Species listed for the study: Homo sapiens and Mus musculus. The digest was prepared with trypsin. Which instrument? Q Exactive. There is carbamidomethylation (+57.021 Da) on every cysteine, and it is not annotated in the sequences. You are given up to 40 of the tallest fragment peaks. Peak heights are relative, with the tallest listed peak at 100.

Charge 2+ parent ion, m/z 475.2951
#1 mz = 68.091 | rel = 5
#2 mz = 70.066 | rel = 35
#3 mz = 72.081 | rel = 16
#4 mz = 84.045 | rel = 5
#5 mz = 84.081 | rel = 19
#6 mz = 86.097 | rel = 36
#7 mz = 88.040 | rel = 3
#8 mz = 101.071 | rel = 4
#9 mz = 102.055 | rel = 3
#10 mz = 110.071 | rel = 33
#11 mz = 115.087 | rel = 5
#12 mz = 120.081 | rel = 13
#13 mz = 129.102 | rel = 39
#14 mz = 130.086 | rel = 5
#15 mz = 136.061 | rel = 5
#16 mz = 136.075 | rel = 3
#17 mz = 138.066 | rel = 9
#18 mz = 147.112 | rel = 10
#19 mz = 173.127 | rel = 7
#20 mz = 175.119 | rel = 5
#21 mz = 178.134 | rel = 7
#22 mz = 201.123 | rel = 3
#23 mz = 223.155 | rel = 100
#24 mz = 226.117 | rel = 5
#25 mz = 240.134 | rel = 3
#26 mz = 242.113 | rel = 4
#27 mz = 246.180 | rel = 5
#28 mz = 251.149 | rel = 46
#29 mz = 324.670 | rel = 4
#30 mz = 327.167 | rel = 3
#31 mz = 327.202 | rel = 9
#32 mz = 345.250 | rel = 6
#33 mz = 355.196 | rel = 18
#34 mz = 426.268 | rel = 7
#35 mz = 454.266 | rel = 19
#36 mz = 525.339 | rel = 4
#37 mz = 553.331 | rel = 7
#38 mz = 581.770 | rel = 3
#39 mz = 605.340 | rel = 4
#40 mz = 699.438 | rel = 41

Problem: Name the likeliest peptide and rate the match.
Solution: HIPSGIVVK (99%)

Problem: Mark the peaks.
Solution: 70.066 [immonium P]; 72.081 [immonium V]; 84.081 [immonium K-NH3]; 86.097 [immonium L/I]; 110.071 [immonium H]; 129.102 [y1-H2O]; 130.086 [y1-NH3]; 147.112 [y1]; 223.155 [a2]; 242.113 [internal PSG]; 246.180 [y2]; 251.149 [b2]; 345.250 [y3]; 355.196 [internal IPSG]; 454.266 [internal PSGIV]; 553.331 [internal PSGIVV]; 605.340 [b6]; 699.438 [y7]

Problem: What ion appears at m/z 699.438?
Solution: Peak m/z 699.438 -> y7: the last 7 residues (PSGIVVK), charge 1+.

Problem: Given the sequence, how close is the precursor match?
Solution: The m/z calculates to 475.2951, so the error is 0.0 ppm.

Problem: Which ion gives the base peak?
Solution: At m/z 223.155 the ion is a2, which denotes the first 2 residues (HI), charge 1+, minus CO.